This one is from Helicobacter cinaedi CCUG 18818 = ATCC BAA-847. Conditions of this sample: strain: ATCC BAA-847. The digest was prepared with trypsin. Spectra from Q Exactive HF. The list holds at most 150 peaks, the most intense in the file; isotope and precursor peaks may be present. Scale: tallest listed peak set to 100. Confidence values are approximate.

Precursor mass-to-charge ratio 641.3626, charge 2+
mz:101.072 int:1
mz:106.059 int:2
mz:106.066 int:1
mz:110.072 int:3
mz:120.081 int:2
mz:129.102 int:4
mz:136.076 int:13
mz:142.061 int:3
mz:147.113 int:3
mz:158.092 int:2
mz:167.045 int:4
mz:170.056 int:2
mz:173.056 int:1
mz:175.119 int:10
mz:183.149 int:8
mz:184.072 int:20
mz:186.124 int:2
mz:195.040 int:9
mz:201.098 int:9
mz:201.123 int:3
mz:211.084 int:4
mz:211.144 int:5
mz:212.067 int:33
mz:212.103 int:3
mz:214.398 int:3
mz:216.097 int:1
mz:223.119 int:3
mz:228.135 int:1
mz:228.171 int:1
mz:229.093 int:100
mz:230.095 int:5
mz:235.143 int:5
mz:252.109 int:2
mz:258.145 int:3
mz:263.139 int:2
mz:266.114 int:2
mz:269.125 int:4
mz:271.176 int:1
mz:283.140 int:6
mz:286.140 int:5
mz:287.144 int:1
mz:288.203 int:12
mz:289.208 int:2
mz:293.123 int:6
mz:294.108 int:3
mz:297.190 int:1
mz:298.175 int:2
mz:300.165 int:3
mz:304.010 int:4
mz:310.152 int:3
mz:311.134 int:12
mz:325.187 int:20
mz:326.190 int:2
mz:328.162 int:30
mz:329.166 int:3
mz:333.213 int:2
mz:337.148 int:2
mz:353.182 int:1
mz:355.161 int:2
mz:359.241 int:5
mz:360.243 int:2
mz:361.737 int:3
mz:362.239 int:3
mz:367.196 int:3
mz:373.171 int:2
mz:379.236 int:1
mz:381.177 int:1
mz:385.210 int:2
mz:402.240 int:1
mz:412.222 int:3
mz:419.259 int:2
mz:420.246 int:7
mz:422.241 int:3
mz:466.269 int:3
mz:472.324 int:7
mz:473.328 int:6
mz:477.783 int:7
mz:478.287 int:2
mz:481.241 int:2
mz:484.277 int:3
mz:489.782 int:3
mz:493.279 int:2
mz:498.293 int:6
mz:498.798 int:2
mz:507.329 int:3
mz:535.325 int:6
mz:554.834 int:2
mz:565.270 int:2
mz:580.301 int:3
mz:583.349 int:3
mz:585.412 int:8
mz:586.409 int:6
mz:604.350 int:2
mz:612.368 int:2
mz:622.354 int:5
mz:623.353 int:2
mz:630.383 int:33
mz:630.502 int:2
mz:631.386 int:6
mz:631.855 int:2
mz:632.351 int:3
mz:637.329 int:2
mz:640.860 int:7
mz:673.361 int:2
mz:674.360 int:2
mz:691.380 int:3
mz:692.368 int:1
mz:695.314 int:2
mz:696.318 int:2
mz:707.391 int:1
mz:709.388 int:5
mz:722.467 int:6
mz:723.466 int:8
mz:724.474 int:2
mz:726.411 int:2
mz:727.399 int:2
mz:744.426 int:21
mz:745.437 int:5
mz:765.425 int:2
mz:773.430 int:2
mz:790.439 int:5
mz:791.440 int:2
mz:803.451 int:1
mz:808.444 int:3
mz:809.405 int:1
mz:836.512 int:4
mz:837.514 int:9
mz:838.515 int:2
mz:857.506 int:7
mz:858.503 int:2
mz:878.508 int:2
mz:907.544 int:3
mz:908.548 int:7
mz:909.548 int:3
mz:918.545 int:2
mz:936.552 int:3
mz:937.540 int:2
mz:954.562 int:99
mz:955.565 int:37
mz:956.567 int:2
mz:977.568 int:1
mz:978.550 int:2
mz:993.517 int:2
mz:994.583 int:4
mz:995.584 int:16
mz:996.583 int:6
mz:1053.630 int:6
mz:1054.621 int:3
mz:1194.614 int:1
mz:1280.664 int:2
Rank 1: NNVPINPLSSVK (confidence 0.99)
Modifications: none
Error: +1.4 ppm
Fragment ions: 129.102 (y1-H2O+); 147.113 (y1+); 183.149 (int. PI-CO); 201.098 (a2+); 201.123 (int. LS); 211.084 (b2-H2O+); 211.144 (int. PI); 212.067 (b2-NH3+); 212.103 (int. NP); 228.135 (int. IN); 228.171 (y2-H2O+); 229.093 (b2+); 230.095 (b2+ isotope); 298.175 (int. PLS); 300.165 (a3+); 310.152 (b3-H2O+); 311.134 (b3-NH3+); 325.187 (int. PIN); 326.190 (int. PIN isotope); 328.162 (b3+); 329.166 (b3+ isotope); 333.213 (y3+); 385.210 (int. PLSS); 412.222 (int. NPLS); 420.246 (y4+); 422.241 (int. PINP); 477.783 (y9++); 478.287 (y9++ isotope); 484.277 (int. PLSSV); 535.325 (int. PINPL); 612.368 (y6-H2O+); 622.354 (int. PINPLS); 623.353 (int. PINPLS isotope); 630.383 (y6+); 631.386 (y6+ isotope); 632.351 (precursor-H2O++); 726.411 (y7-H2O+); 727.399 (y7-NH3+); 744.426 (y7+); 857.506 (y8+); 858.503 (y8+ isotope); 936.552 (y9-H2O+); 937.540 (y9-NH3+); 954.562 (y9+); 955.565 (y9+ isotope); 956.567 (y9+ 2nd isotope); 1053.630 (y10+)